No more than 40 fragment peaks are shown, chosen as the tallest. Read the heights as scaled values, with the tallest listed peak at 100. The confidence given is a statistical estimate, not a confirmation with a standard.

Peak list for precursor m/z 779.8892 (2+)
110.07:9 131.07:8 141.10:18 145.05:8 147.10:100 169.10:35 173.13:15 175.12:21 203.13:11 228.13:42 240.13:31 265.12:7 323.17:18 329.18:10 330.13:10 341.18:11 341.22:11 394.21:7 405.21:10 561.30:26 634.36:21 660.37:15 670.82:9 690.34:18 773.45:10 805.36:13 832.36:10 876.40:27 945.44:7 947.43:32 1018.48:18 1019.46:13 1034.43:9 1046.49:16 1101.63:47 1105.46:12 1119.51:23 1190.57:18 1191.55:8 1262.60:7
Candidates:
- SLPAATAAADC(cam)NAAVR | high, 99%
Chemical formula: C63H107N21O23S | Calculated monoisotopic mass: 1557.7569 Da | Precursor mass error: +4.4 ppm | Explained intensity: 32% | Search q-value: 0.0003 | Measured neutral mass: 1557.764 Da | Residues whose order the peaks leave open: S1-A4, C11-V15
Interpreted peaks:
173.13: a(2)
175.12: y(1)
240.13: int. PAA
341.18: int. PAAT
670.82: y(14)-H2O++
690.34: y(6)
805.36: y(7)
876.40: y(8)
947.43: y(9)
1018.48: y(10)
1119.51: y(11)
1190.57: y(12)

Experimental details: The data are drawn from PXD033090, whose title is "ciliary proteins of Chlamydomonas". The sample was obtained from Chlamydomonas reinhardtii. The sample: strain: 21gr (CC-1690, mt+); genotype: wild type; material: cilia. The sample was digested using trypsin. Note that the data were acquired on Q Exactive HF with HCD fragmentation.